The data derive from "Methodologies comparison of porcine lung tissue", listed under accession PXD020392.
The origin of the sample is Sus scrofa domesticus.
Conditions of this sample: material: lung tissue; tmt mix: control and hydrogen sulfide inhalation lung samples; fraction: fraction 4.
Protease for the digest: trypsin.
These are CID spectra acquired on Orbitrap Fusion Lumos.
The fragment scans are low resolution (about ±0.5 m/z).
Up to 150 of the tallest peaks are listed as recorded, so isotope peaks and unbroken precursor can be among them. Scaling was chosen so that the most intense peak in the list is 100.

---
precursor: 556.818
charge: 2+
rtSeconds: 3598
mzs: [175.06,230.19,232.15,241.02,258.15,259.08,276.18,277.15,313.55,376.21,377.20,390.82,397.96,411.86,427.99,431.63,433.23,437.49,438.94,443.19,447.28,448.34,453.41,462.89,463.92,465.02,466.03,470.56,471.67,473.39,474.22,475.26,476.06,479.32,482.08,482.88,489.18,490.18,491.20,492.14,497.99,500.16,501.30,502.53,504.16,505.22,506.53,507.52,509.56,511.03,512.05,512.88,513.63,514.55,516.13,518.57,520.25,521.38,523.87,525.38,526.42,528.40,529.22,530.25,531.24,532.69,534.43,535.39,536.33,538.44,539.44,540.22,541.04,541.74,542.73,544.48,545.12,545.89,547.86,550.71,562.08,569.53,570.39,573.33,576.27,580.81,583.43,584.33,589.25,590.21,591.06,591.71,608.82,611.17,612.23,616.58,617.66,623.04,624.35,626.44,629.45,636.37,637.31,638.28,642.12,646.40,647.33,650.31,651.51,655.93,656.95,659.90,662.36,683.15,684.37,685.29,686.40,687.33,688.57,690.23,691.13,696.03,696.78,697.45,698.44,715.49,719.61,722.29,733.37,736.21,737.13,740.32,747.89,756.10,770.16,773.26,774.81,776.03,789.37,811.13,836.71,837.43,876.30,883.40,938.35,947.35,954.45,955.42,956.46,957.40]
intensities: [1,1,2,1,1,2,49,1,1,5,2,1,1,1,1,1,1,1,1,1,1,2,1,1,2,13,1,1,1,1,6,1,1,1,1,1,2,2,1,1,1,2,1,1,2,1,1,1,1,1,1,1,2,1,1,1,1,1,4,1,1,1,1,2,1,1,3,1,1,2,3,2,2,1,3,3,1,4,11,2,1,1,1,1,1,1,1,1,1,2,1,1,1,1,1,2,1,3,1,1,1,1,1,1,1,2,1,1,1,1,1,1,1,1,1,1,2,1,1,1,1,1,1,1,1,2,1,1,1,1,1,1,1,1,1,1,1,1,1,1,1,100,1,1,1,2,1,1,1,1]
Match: [TMT6plex]-FFVVDTR, highly likely
Modifications: a TMT 6/10/11-plex tag on the N-terminus
Matched intensity: 47%
Bond coverage: 2 of 6
Stretches of unproven order: F2-D5, T6-R7
Assigned peaks:
276.18	y2+
377.20	b1+
547.86	parent-H2O++
837.43	b5+